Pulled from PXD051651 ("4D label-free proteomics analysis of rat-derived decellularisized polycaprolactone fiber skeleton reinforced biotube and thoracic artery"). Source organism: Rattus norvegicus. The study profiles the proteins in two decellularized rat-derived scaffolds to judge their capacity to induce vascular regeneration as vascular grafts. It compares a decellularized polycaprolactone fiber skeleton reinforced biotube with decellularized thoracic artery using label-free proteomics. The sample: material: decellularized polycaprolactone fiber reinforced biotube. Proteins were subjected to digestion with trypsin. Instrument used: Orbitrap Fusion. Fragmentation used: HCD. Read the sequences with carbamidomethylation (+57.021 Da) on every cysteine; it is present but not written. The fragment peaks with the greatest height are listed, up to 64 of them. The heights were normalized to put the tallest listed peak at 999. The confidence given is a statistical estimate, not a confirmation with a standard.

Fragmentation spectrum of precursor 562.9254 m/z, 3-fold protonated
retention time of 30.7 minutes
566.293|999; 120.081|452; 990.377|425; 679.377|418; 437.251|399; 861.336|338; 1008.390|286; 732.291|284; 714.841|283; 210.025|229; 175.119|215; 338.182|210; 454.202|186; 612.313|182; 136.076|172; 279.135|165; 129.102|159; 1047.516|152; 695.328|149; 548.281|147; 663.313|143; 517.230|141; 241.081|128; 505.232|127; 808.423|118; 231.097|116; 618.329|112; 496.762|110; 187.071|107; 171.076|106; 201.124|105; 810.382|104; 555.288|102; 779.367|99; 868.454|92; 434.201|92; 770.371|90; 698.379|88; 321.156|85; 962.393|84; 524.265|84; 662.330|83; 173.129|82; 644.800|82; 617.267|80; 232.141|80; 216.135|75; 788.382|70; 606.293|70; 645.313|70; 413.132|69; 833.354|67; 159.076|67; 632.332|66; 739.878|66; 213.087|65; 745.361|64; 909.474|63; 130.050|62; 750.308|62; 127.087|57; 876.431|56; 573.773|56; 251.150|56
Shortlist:
1) EEGRYDEEIEVYR (99%)
Chemical formula: C72H107N19O28 | Monoisotopic mass: 1685.7533 Da | Share of listed intensity explained: 54% | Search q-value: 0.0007 | Organism: Rattus norvegicus | Precursor neutral mass: 1685.754 Da | Order taken from the database: G3-D6
Peaks accounted for: y1+ +R = 175.119 | y2+ +Y = 338.182 | y3+ +V = 437.251 | y4+ +E = 566.293 | y5+ +I = 679.377 | y6+ +E = 808.423 | y11++ = 714.841 | y12++ +E = 779.367 | b6+ = 750.308 | b8+ +EE = 1008.390 | y2-NH3+ = 321.156 | y4-H2O+ = 548.281 | b2-H2O+ = 241.081 | b4-H2O+ = 454.202 | b5-H2O+ = 617.267 | b6-H2O+ = 732.291 | b7-H2O+ = 861.336 | b8-H2O+ = 990.377 | a2+ = 231.097 | internal EG-CO = 159.076 | internal EG = 187.071 | Y immonium = 136.076